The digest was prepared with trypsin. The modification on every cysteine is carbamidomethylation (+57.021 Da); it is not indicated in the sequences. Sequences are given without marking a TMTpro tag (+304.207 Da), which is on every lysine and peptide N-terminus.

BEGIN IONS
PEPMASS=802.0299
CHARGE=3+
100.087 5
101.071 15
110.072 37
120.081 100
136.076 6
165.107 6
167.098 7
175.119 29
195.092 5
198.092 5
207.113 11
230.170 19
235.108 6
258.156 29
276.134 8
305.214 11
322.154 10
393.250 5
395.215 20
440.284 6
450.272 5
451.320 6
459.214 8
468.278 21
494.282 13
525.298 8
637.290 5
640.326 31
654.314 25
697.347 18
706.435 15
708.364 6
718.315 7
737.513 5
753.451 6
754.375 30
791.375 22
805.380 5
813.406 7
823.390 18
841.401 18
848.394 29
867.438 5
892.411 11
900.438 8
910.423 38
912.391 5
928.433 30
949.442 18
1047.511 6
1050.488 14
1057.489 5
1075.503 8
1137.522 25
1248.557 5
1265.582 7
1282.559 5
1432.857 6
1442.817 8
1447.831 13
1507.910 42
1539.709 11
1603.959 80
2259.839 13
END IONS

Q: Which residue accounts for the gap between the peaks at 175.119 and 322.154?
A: The gap comes to 147.035. The residue that fits is methionine (M) with oxidation, residue mass 147.035.

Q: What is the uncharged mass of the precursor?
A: The value is 2403.068 Da, the product of (m/z − 1.00728) and 3.

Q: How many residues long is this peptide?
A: 19 amino acid residues.

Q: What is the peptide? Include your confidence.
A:
#1 YGDGGSSFQSTTGHCVHM[Oxidation]R	high, 99%

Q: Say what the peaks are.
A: 175.12 (y1), 322.15 (y2), 459.21 (y3), 718.32 (y5), 912.39 (y7), 468.28 (b1), 525.30 (b2), 640.33 (b3), 697.35 (b4), 754.38 (b5), 841.40 (b6), 928.43 (b7), 1075.50 (b8), 258.16 (y2-CH4SO), 395.22 (y3-CH4SO), 494.28 (y4-CH4SO), 654.31 (y5-CH4SO), 791.38 (y6-CH4SO), 848.39 (y7-CH4SO), 949.44 (y8-CH4SO), 1050.49 (y9-CH4SO), 1137.52 (y10-CH4SO), 1265.58 (y11-CH4SO), 823.39 (b6-H2O), 910.42 (b7-H2O), 1057.49 (b8-H2O), 440.28 (a1), 813.41 (a6), 900.44 (a7), 1047.51 (a8), 207.11 (internal-SF-CO), 235.11 (internal-SF), 276.13 (internal-FQ), 101.07 (imm Q), 110.07 (imm H), 120.08 (imm F), 136.08 (imm Y), 305.21 (cleaved tag)

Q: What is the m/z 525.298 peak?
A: Assignment for m/z 525.298: b2, i.e. the first 2 residues (YG), charge 1+.